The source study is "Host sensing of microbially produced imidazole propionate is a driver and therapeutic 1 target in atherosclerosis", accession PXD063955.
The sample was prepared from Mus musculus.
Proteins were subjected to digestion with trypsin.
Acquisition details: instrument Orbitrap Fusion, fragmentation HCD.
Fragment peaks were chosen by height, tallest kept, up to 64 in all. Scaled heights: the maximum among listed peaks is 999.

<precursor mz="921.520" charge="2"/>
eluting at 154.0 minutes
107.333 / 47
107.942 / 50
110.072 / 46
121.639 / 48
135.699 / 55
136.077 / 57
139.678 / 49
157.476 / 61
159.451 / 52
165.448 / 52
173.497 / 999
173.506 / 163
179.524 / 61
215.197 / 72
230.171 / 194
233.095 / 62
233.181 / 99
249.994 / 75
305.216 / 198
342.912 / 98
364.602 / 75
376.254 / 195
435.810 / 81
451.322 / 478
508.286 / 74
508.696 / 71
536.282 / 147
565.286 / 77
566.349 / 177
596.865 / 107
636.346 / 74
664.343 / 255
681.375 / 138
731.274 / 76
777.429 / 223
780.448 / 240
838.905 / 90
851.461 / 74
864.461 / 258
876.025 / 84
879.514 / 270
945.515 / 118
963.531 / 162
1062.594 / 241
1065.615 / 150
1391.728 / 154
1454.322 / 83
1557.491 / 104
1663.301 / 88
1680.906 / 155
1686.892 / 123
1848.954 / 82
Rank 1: (tmtpro)-AC(cam)QLSVVVDDK(tmtpro)
Match confidence: 99%
Alternatives: n/a
Formula: C67[13C]14H138N16[15N]4O25S
Bonds covered: 10 of 10
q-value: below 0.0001
Protein's organism: Mus musculus
Observed mass: 1841.025 Da
Stretches of unproven order: none
Interpreted peaks:
| m/z | ion |
|---|---|
| 305.216 | tag ion |
| 376.254 | b(1) |
| 451.322 | y(1) |
| 508.286 | a(2) |
| 536.282 | b(2) |
| 566.349 | y(2) |
| 636.346 | a(3) |
| 664.343 | b(3) |
| 681.375 | y(3) |
| 777.429 | b(4) |
| 780.448 | y(4) |
| 864.461 | b(5) |
| 879.514 | y(5) |
| 945.515 | b(6)-H2O |
| 963.531 | b(6) |
| 1062.594 | b(7) |
| 1065.615 | y(7) |
| 1391.728 | b(10) |